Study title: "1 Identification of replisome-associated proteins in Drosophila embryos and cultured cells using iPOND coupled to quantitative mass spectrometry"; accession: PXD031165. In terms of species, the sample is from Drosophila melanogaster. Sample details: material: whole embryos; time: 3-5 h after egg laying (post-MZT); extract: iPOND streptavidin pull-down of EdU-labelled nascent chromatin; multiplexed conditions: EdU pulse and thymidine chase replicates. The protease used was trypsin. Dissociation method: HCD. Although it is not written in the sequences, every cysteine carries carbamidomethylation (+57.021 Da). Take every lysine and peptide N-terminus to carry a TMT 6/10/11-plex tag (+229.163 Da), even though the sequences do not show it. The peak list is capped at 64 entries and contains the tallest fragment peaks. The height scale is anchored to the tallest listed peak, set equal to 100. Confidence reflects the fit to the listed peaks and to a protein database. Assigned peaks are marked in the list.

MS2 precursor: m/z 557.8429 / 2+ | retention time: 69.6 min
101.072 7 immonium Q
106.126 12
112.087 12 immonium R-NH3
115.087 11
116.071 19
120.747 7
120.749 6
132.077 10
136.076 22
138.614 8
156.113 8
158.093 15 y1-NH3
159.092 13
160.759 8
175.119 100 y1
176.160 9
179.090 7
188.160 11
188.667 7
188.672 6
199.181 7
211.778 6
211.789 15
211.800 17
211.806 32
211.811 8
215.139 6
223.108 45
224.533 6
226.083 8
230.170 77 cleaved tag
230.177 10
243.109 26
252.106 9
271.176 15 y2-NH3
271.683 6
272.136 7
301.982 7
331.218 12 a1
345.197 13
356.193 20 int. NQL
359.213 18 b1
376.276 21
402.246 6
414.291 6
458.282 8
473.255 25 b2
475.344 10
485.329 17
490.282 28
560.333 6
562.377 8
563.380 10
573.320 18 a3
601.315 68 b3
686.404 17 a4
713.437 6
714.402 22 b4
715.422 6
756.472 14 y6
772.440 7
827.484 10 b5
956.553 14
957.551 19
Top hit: ENQLLLR (0.95)
Molecular formula: C46[13C]4H88N13[15N]O14; Precursor error: +0.3 ppm; Bonds covered: 6 of 6; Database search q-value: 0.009; Protein's organism: Drosophila melanogaster; Stretches of unproven order: none